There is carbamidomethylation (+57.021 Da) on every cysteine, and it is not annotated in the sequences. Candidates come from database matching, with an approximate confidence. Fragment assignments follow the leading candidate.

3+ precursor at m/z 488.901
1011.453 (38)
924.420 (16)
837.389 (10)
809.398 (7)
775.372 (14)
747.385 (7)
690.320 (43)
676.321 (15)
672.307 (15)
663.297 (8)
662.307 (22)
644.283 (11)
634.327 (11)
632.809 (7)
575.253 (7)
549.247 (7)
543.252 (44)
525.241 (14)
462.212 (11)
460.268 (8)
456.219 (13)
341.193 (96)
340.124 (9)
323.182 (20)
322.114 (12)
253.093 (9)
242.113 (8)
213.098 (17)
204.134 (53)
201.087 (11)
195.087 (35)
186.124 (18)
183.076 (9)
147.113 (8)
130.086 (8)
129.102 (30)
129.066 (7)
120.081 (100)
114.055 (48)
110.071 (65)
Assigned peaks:
mz,ion
147.113,y1+
204.134,y2+
341.193,y3+
456.219,y4+
543.252,y5+
690.320,y6+
632.809,y11++
676.321,y12++
114.055,b1+
201.087,b2+
775.372,b7+
129.102,y1-H2O+
130.086,y1-NH3+
186.124,y2-H2O+
323.182,y3-H2O+
525.241,y5-H2O+
672.307,y6-H2O+
183.076,b2-H2O+
644.283,b6-H2O+
747.385,a7+
195.087,HG internal
253.093,DH internal
322.114,SDH-H2O internal
340.124,SDH internal
462.212,SSMR internal
110.071,immonium H
120.081,immonium F
Suggested sequence: (ac)-ASSMRSLFSDHGK - 0.99
Mods: acetylation on the N-terminus; Elemental formula: C61H97N19O21S; Theoretical neutral mass: 1463.6827 Da; Bond coverage: 8 of 12; Source protein: Histamine N-methyltransferase (HNMT, P50135); Protein positions: 2-14; Taxon: Homo sapiens; Measured neutral mass: 1463.681 Da

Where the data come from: Derived from Homo sapiens. Protease for the digest: trypsin. Acquired with HCD fragmentation.